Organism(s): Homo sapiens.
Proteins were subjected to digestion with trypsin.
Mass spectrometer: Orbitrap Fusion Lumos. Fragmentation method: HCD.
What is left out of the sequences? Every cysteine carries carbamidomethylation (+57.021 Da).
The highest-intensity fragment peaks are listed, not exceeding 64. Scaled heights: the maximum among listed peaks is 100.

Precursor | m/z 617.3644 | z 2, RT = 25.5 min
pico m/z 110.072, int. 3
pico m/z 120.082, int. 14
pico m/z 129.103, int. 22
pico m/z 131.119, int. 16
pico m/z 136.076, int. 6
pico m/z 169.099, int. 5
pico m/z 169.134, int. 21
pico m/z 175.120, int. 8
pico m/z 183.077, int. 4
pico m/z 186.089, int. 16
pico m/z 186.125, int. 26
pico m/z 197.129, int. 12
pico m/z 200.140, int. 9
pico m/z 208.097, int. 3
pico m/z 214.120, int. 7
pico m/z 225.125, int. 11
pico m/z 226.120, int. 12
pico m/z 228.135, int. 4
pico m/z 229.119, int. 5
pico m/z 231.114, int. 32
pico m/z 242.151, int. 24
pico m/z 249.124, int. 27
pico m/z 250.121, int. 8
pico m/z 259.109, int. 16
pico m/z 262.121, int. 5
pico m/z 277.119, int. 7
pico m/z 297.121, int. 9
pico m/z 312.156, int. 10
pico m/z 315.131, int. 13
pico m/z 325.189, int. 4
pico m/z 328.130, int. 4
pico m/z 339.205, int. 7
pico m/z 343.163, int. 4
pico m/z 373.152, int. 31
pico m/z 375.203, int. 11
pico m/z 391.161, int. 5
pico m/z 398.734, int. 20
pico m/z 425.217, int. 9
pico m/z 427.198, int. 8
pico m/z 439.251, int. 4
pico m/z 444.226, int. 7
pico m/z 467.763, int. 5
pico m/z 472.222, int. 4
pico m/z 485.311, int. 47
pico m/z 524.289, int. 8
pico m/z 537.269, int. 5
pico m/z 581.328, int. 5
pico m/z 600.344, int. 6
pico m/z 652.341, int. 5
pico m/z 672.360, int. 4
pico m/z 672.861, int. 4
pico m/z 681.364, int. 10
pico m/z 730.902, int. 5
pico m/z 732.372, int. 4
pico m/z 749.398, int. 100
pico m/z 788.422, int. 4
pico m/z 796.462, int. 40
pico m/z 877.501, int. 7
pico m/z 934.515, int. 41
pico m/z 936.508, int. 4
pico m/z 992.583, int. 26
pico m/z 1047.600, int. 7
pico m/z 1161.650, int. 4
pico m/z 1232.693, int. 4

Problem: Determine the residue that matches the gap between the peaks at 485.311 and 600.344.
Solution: Measured gap 115.033 versus residue mass 115.027: a match to aspartate (D).

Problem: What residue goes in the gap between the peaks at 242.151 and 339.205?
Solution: The two peaks differ by 97.054; this matches proline (P), residue mass 97.053.

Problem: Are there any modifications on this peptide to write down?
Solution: No modifications to list.

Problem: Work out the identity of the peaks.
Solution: 129.103 [y1-H2O]; 225.125 [b2-NH3]; 242.151 [b2]; 312.156 [int(PVD)]; 325.189 [int(QPV)]; 339.205 [b3]; 398.734 [y7²⁺]; 485.311 [y4]; 537.269 [int(PVDPQ)]; 600.344 [y5]; 796.462 [y7]; 992.583 [y9]

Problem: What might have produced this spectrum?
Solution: IQPVPVDPQIK, secure, 99%